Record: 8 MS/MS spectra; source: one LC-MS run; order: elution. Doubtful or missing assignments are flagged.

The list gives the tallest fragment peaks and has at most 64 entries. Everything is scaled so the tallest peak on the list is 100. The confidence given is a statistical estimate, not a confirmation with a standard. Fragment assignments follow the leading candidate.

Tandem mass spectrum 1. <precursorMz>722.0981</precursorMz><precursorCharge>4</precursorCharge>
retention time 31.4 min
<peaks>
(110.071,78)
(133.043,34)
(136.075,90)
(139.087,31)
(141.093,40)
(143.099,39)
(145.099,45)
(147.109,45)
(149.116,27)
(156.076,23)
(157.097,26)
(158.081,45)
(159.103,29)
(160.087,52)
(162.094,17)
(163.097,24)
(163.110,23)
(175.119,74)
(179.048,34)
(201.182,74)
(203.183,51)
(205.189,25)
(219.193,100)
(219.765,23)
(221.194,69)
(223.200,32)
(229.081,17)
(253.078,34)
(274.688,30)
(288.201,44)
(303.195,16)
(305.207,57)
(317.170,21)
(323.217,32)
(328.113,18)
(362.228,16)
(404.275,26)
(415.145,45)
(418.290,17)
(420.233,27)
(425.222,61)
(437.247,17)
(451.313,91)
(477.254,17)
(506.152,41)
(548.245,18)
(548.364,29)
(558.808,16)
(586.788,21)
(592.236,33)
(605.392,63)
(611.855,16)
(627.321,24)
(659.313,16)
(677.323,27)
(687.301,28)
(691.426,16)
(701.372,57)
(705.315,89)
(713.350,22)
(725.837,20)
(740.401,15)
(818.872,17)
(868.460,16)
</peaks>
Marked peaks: 451.313 (y1), 548.364 (y2), 274.688 (y2++), 605.392 (y3), 303.195 (y3++), 362.228 (b1), 586.788 (b9++), 725.837 (b11++), 818.872 (b13++), 659.313 (b10-H2O++), 110.071 (H immonium), 133.043 (C(cam) immonium), 136.075 (Y immonium), 305.207 (cleaved tag)
Match: (itraq8)-GHTAGLC(cam)GNYDGEPSNDMVGPK(itraq8) isolated at M+1 [tentative] / (itraq8)-GHTAGLC(cam)GNYDGEPSN(deam)DMVGPK(itraq8) [doubtful]

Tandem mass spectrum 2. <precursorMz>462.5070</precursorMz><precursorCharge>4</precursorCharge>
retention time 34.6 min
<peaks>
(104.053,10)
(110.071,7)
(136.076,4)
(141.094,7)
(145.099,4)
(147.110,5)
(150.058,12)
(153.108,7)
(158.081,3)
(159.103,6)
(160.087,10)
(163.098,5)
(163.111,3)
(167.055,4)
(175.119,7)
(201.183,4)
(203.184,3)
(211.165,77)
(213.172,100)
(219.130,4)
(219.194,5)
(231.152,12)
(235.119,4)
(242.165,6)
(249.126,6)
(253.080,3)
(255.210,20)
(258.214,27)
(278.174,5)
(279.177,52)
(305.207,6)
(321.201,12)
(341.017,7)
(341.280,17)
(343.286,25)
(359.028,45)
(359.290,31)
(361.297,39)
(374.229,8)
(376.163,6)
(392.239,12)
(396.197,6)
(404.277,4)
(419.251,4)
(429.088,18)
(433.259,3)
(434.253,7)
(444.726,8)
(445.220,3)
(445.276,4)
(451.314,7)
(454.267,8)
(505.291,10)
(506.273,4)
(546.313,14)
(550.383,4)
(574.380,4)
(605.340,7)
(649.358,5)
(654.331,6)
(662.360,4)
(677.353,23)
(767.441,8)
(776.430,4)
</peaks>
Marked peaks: 175.119 (y1), 654.331 (y5), 396.197 (y6++), 444.726 (y7++), 434.253 (b1), 505.291 (b2), 110.071 (H immonium)
Match: (itraq8)-EAILLDPHHDNIR [tentative]

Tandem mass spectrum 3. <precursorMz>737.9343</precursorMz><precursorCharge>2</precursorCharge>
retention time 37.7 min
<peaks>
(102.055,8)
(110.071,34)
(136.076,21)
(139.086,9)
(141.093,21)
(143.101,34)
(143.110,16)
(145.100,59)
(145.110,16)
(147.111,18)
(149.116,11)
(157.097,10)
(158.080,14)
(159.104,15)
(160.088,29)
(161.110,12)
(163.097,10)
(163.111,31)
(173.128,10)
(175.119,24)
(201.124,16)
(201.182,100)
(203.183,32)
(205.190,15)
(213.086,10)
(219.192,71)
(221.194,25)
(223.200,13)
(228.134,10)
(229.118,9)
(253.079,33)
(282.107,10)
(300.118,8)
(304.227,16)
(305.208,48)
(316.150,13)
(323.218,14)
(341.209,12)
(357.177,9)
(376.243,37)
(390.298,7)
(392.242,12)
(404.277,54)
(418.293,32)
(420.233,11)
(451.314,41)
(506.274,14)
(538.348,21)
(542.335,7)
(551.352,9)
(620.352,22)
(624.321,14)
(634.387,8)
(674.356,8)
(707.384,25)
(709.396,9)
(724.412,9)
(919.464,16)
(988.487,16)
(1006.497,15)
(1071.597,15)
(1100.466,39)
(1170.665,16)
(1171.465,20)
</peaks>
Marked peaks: 451.314 (y1), 538.348 (y2), 724.412 (y4), 1071.597 (y7), 404.277 (b1), 551.352 (b2), 707.384 (y4-NH3), 634.387 (b3-H2O)
Match: (itraq8)-VFTVADSK(itraq8) [leaning]

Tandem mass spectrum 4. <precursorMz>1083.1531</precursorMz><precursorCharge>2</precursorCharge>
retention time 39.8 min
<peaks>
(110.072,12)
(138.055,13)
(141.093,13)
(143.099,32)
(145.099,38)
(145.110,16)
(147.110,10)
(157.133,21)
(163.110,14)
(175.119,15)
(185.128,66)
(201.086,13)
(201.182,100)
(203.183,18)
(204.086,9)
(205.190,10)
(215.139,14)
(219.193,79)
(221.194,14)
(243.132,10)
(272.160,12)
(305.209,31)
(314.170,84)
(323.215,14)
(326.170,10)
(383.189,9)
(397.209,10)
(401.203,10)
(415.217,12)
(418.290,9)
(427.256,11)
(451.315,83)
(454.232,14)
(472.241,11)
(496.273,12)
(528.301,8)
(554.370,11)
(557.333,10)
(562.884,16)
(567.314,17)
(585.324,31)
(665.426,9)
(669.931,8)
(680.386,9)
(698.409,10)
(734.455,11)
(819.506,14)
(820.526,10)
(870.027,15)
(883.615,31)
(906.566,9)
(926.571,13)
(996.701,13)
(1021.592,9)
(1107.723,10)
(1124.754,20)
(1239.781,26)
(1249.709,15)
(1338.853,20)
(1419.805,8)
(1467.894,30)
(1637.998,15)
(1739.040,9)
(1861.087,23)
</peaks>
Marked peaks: 451.315 (y1), 883.615 (y2), 996.701 (y3), 1124.754 (y4), 1239.781 (y5), 1338.853 (y6), 1467.894 (y7), 734.455 (y7++), 1637.998 (y9), 819.506 (y9++), 1739.040 (y10), 870.027 (y10++), 926.571 (y11++), 185.128 (b2), 314.170 (b3), 427.256 (b4), 528.301 (b5), 585.324 (b6), 698.409 (b7), 1107.723 (y4-NH3), 567.314 (b6-H2O), 157.133 (a2), 201.086 (int(AE)), 215.139 (int(LT)), 243.132 (int(EL)), 272.160 (int(LTG)), 401.203 (int(ELTG)), 415.217 (int(AELT)), 305.209 (cleaved tag)
Match: LAELTGIEVDQIK(itraq8)K(itraq8) [confident]

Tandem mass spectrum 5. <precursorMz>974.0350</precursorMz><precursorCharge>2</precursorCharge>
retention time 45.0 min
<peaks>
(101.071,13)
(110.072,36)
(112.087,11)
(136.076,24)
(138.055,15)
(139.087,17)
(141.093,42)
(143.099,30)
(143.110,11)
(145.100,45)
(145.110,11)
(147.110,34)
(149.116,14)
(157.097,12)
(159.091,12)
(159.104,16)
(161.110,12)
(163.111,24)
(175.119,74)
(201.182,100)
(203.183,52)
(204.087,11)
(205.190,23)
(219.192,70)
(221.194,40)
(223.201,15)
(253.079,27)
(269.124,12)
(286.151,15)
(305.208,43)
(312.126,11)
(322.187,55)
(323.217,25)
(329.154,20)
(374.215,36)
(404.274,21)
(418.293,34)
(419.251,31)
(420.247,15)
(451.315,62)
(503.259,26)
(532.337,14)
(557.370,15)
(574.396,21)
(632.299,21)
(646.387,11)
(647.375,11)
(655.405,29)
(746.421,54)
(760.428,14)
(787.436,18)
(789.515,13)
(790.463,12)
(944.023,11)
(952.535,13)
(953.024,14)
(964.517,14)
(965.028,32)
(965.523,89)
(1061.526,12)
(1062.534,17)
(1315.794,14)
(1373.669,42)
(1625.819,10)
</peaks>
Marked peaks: 175.119 (y1), 374.215 (y3), 503.259 (y4), 632.299 (y5), 1373.669 (y12), 418.293 (b1), 574.396 (b2), 787.436 (b11++), 286.151 (y2-NH3), 557.370 (b2-NH3), 965.028 (p-H2O++), 965.523 (p-NH3++), 101.071 (Q immonium), 112.087 (R-NH3 immonium)
Match: (itraq8)-LRPVATLMEEEAQR [fairly confident]
Organism: Penaeus vannamei

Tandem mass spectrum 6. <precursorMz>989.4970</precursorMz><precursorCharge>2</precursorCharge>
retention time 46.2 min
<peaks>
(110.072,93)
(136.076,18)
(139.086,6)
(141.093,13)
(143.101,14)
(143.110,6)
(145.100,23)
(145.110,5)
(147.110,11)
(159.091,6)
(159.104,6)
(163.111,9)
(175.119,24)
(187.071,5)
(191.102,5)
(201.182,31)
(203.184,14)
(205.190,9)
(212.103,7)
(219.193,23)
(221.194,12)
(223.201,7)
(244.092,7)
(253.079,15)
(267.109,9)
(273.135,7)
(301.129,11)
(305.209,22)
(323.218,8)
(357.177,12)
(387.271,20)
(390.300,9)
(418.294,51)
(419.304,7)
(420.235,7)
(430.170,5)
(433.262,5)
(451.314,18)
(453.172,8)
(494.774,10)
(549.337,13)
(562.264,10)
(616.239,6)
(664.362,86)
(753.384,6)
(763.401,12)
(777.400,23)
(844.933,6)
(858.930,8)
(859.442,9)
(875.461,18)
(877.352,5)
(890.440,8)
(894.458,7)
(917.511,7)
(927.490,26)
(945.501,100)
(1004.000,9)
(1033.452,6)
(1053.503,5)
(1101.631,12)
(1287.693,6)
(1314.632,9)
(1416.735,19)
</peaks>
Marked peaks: 191.102 (y2), 562.264 (y5), 1314.632 (y12), 418.294 (b1), 549.337 (b2), 664.362 (b3), 875.461 (b5), 1101.631 (b7), 1287.693 (b9), 1416.735 (b10), 777.400 (b11++), 858.930 (b12++), 894.458 (b13++), 390.300 (a1), 430.170 (int(EHY)), 453.172 (int(GEEH)), 110.072 (H immonium), 136.076 (Y immonium)
Match: (itraq8)-IMDPNIIGEEHYATA [confident]
Organism: Penaeus vannamei

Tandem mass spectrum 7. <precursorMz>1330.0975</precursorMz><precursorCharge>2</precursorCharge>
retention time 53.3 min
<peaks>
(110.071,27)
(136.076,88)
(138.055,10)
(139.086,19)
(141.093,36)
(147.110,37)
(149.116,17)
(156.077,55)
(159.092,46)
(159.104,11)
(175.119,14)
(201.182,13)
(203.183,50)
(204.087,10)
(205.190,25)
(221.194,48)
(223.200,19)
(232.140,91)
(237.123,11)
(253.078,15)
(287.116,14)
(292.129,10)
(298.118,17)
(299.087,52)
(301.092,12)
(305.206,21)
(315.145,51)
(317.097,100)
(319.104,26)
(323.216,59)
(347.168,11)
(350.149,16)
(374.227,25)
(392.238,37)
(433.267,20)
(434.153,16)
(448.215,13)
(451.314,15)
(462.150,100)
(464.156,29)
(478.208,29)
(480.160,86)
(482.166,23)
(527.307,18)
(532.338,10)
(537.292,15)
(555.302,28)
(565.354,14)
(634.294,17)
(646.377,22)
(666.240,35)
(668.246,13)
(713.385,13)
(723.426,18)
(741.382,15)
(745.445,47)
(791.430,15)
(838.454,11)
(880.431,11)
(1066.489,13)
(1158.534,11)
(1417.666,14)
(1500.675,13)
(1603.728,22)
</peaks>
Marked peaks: 175.119 (y1), 232.140 (y2), 347.168 (y3), 448.215 (y4), 634.294 (y5), 880.431 (y7), 1066.489 (y9), 1500.675 (y13), 392.238 (b1), 555.302 (b2), 741.382 (b3), 1158.534 (b8), 537.292 (b2-H2O), 527.307 (a2), 713.385 (a3), 136.076 (Y immonium), 159.092 (W immonium)
Match: (itraq8)-SYWTGGSDSAFEGEFVWTDGR isolated at M+1 [confident]
Organism: Penaeus vannamei

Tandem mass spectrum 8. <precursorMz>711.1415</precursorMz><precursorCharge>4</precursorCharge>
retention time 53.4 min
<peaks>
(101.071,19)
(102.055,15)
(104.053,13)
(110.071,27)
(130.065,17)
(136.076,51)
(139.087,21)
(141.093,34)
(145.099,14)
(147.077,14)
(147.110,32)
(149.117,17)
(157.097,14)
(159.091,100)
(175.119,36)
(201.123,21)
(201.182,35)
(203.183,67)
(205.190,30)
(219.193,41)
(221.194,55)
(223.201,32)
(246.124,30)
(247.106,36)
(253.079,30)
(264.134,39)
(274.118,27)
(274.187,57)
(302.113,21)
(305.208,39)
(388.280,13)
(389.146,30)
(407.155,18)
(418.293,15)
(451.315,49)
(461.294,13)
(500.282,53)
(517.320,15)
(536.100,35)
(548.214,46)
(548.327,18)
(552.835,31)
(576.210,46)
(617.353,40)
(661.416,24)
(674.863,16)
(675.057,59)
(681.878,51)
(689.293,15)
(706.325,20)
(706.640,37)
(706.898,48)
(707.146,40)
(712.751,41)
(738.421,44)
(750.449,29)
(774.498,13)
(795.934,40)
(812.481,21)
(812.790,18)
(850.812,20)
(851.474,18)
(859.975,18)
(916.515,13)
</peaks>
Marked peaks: 175.119 (y1), 274.187 (y2), 500.282 (y4), 517.320 (y6++), 552.835 (y7++), 617.353 (y8++), 681.878 (y9++), 738.421 (y10++), 795.934 (y11++), 675.057 (y12+++), 712.751 (y13+++), 750.449 (y14+++), 812.481 (y15+++), 850.812 (y16+++), 407.155 (b3), 706.325 (b5), 274.118 (b2-H2O), 389.146 (b3-H2O), 576.210 (b4-NH3), 689.293 (b5-NH3), 674.863 (b8-H2O++), 101.071 (a1), 264.134 (a2), 706.640 (p-H2O++++), 706.898 (p-NH3++++), 302.113 (int(DW)), 661.416 (int(IK(itraq8)D)), 774.498 (int(LIK(itraq8)D)), 102.055 (E immonium), 136.076 (Y immonium), 159.091 (W immonium), 707.146 (p-NH3++++ iso1)
Match: QYDWLIK(itraq8)DLEEATK(itraq8)PEVR [confident]

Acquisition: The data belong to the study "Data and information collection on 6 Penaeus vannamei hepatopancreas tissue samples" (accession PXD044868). The sample was taken from Penaeus vannamei. Sample conditions: material: hepatopancreas; treatment: white spot syndrome virus infection; time: 12 h post infection. The digesting enzyme was trypsin. The instrument in this experiment was Q Exactive HF.